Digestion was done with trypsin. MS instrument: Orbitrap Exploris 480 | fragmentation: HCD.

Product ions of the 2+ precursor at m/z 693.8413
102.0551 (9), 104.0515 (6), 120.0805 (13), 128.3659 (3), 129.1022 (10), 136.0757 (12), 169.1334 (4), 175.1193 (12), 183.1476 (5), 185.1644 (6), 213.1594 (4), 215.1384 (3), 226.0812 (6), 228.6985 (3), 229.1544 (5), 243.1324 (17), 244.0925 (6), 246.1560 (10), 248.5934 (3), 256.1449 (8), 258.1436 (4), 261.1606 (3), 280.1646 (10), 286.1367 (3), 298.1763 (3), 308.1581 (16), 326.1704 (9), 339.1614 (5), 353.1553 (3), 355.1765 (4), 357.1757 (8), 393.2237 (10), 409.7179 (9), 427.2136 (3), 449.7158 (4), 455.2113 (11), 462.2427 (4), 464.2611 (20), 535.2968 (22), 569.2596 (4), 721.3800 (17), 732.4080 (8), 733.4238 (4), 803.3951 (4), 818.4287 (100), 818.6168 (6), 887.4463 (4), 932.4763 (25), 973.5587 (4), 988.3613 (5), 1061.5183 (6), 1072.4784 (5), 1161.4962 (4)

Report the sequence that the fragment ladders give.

The neutral mass is 1385.668 Da for the 2+ precursor at m/z 693.8413.

y series, reading in from the C-terminus, initial value water plus a proton (19.018):
y1 175.1193: +156.1015 = R
y2 246.1560: +71.0367 = A
y3 393.2237: +147.0677 = F
y4 464.2611: +71.0374 = A
y5 535.2968: +71.0357 = A
y6 721.3800: +186.0832 = W
y7 818.4287: +97.0487 = P
y8 932.4763: +114.0476 = N
y9 1061.5183: +129.0420 = E
End of the y ladder to MH+: 325.16 = unidentified residues

For the b series, read from the N-terminus and start from a proton (1.007):
b ion 326.1704: +325.1631 = unidentified residues
b ion 455.2113: +129.0409 = E
b ion 569.2596: +114.0483 = N

Sequence with mass gaps: [325.1631]ENPWAAFAR.

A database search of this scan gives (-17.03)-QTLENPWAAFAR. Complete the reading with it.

325.1631: (-17.03)-QTL, 325.164 by calculation
Whole peptide: calculated 1385.673 Da, measured 1385.668.

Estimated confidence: 99%
Assigned peaks: [(102.06, "imm(E)"), (120.08, "imm(F)"), (175.12, "y1+"), (215.14, "internal TL"), (226.08, "internal EN-H2O"), (243.13, "internal LE"), (244.09, "internal EN"), (246.16, "y2+"), (298.18, "a3+"), (308.16, "b3-H2O+"), (326.17, "b3+"), (355.18, "internal PWA"), (357.18, "internal LEN"), (393.22, "y3+"), (409.72, "y7++"), (455.21, "b4+"), (464.26, "y4+"), (535.30, "y5+"), (569.26, "b5+"), (721.38, "y6+"), (818.43, "y7+"), (932.48, "y8+"), (1061.52, "y9+")]